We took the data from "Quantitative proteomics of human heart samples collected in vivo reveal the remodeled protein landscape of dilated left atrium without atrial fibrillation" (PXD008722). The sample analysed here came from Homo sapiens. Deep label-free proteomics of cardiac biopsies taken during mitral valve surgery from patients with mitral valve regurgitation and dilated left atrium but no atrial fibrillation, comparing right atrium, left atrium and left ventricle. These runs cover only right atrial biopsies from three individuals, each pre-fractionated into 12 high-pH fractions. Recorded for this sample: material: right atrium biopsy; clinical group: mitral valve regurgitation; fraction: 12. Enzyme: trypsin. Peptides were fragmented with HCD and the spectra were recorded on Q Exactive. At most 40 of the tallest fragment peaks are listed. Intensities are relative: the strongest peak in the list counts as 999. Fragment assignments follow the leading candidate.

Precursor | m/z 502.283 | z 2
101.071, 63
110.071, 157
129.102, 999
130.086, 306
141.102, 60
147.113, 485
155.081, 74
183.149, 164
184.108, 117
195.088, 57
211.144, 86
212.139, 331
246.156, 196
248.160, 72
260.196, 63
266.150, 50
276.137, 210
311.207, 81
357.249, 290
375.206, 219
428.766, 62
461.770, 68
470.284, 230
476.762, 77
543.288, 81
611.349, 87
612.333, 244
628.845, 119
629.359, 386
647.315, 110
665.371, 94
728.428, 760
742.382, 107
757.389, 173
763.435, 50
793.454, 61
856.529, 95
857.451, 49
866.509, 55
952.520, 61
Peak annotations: 147.113 is y1+ +K, 260.196 is y2+ +L, 357.249 is y3+ +P, 629.359 is y6+ +QGS, 728.428 is y7+ +V, 856.529 is y8+ +K, 428.766 is y8++, 276.137 is b2+ +M(ox)K, 375.206 is b3+ +V, 647.315 is b6+ +QGS, 857.451 is b8+ +PL, 129.102 is y1-H2O+, 130.086 is y1-NH3+, 611.349 is y6-H2O+, 612.333 is y6-NH3+, 212.139 is b2-CH4SO+, 311.207 is b3-CH4SO+, 793.454 is b8-CH4SO+, 470.284 is precursor-CH4SO++, 183.149 is internal PL-CO, 211.144 is internal PL, 101.071 is Q immonium
Peptide call: M(ox)KVQGSPLK
Posterior probability: 99%
Modified residues: oxidation on M1; Intensity explained: 76%; Bond coverage: 6 of 8; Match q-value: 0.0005; Source protein: A-kinase anchor protein 12 (AKAP12, Q02952); Protein positions: 509-517; Species: Homo sapiens; Measured neutral mass: 1002.551 Da; Residues the ladder does not order: Q4-S6